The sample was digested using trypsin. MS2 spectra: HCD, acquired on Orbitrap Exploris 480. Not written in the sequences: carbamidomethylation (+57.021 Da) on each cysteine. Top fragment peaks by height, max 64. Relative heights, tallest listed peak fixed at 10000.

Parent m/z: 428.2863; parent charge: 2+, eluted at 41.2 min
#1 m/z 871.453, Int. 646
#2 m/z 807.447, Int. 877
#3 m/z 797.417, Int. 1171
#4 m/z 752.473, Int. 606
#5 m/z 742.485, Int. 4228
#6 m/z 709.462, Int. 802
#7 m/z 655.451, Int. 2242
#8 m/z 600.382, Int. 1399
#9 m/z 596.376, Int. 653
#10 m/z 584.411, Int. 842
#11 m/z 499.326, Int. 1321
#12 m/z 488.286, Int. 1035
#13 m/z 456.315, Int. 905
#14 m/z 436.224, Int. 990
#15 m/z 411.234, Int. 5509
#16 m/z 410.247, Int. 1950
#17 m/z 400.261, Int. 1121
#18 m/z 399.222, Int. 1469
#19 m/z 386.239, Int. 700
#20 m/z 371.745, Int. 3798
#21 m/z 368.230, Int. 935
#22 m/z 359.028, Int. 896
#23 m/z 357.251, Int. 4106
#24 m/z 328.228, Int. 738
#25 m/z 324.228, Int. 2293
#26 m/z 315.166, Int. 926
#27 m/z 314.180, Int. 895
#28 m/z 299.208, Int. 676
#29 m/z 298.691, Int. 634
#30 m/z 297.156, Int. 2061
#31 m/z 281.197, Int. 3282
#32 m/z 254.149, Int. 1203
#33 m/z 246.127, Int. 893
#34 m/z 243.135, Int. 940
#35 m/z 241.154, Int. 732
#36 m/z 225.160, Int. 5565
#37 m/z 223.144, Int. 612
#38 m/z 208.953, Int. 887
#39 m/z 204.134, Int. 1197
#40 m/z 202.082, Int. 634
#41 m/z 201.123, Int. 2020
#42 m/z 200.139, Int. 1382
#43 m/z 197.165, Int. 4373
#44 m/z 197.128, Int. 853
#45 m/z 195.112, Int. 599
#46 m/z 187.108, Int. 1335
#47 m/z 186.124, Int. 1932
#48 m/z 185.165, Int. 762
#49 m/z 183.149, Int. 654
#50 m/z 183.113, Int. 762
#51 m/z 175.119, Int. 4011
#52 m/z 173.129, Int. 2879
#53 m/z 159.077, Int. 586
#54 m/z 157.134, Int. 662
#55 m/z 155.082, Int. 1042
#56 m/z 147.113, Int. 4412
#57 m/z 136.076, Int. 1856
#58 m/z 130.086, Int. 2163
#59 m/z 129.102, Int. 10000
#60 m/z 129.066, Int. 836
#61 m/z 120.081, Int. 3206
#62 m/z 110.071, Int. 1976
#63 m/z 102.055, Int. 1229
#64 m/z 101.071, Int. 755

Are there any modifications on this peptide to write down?
No reportable modification.

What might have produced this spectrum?
* LSAKVPLK (0.99)

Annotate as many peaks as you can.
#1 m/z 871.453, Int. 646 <unknown>
#2 m/z 807.447, Int. 877 <unknown>
#3 m/z 797.417, Int. 1171 <unknown>
#4 m/z 752.473, Int. 606 <unknown>
#5 m/z 742.485, Int. 4228 <y7>
#6 m/z 709.462, Int. 802 <b7>
#7 m/z 655.451, Int. 2242 <y6>
#8 m/z 600.382, Int. 1399 <unknown>
#9 m/z 596.376, Int. 653 <b6>
#10 m/z 584.411, Int. 842 <y5>
#11 m/z 499.326, Int. 1321 <b5>
#12 m/z 488.286, Int. 1035 <unknown>
#13 m/z 456.315, Int. 905 <y4>
#14 m/z 436.224, Int. 990 <unknown>
#15 m/z 411.234, Int. 5509 <unknown>
#16 m/z 410.247, Int. 1950 <unknown>
#17 m/z 400.261, Int. 1121 <unknown>
#18 m/z 399.222, Int. 1469 <unknown>
#19 m/z 386.239, Int. 700 <int. SAKV>
#20 m/z 371.745, Int. 3798 <y7^2>
#21 m/z 368.230, Int. 935 <unknown>
#22 m/z 359.028, Int. 896 <unknown>
#23 m/z 357.251, Int. 4106 <y3>
#24 m/z 328.228, Int. 738 <y6^2>
#25 m/z 324.228, Int. 2293 <unknown>
#26 m/z 315.166, Int. 926 <unknown>
#27 m/z 314.180, Int. 895 <unknown>
#28 m/z 299.208, Int. 676 <int. AKV>
#29 m/z 298.691, Int. 634 <b6^2>
#30 m/z 297.156, Int. 2061 <unknown>
#31 m/z 281.197, Int. 3282 <unknown>
#32 m/z 254.149, Int. 1203 <b3-18>
#33 m/z 246.127, Int. 893 <unknown>
#34 m/z 243.135, Int. 940 <unknown>
#35 m/z 241.154, Int. 732 <unknown>
#36 m/z 225.160, Int. 5565 <unknown>
#37 m/z 223.144, Int. 612 <unknown>
#38 m/z 208.953, Int. 887 <unknown>
#39 m/z 204.134, Int. 1197 <unknown>
#40 m/z 202.082, Int. 634 <unknown>
#41 m/z 201.123, Int. 2020 <b2>
#42 m/z 200.139, Int. 1382 <unknown>
#43 m/z 197.165, Int. 4373 <unknown>
#44 m/z 197.128, Int. 853 <unknown>
#45 m/z 195.112, Int. 599 <unknown>
#46 m/z 187.108, Int. 1335 <unknown>
#47 m/z 186.124, Int. 1932 <unknown>
#48 m/z 185.165, Int. 762 <unknown>
#49 m/z 183.149, Int. 654 <unknown>
#50 m/z 183.113, Int. 762 <b2-18>
#51 m/z 175.119, Int. 4011 <unknown>
#52 m/z 173.129, Int. 2879 <a2>
#53 m/z 159.077, Int. 586 <unknown>
#54 m/z 157.134, Int. 662 <unknown>
#55 m/z 155.082, Int. 1042 <unknown>
#56 m/z 147.113, Int. 4412 <y1>
#57 m/z 136.076, Int. 1856 <unknown>
#58 m/z 130.086, Int. 2163 <y1-17>
#59 m/z 129.102, Int. 10000 <y1-18>
#60 m/z 129.066, Int. 836 <unknown>
#61 m/z 120.081, Int. 3206 <unknown>
#62 m/z 110.071, Int. 1976 <unknown>
#63 m/z 102.055, Int. 1229 <unknown>
#64 m/z 101.071, Int. 755 <unknown>

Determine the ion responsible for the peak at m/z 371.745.
At m/z 371.745 the ion is y7^2, which denotes the last 7 residues (SAKVPLK), charge 2+.